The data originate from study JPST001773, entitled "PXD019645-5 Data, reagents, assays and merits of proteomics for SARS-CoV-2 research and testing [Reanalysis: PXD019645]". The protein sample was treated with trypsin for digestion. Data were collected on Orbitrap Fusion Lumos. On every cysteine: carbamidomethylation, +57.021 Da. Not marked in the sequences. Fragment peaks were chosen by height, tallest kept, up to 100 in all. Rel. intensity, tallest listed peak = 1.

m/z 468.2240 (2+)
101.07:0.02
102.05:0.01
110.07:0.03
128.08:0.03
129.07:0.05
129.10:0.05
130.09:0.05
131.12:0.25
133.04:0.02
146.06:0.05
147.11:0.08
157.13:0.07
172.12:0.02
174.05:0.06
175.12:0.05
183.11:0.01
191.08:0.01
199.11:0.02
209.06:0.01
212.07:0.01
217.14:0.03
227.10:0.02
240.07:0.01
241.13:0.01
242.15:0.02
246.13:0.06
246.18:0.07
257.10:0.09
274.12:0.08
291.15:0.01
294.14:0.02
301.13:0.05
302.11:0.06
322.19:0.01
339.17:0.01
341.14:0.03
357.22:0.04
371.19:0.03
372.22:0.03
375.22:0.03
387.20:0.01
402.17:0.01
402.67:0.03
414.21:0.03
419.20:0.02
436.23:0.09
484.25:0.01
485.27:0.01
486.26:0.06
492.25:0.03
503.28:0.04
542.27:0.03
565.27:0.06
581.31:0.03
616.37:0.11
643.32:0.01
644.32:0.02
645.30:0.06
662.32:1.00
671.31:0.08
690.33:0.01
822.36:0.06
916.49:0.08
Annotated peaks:
- y1, 175.12
- y2, 322.19
- y3, 436.23
- y4, 565.27
- y5, 662.32
- y6, 822.36
- b2, 274.12
- y3-17, 419.20
- y5-18, 644.32
- y5-17, 645.30
- y6-18(2+), 402.67
- a2, 246.13
- int. PE-28, 199.11
- int. PE, 227.10
- int. PEN, 341.14
- imm(E), 102.05
- imm(C(cam)), 133.04
Interpretation: LCPENFR (prob. 99%)
Mods: only the fixed ones
Chemical formula: C40H62N12O12S
Precursor mass error: +0.4 ppm
Bond coverage: 6 of 6
Precursor neutral mass: 934.433 Da
Residues the ladder does not order: none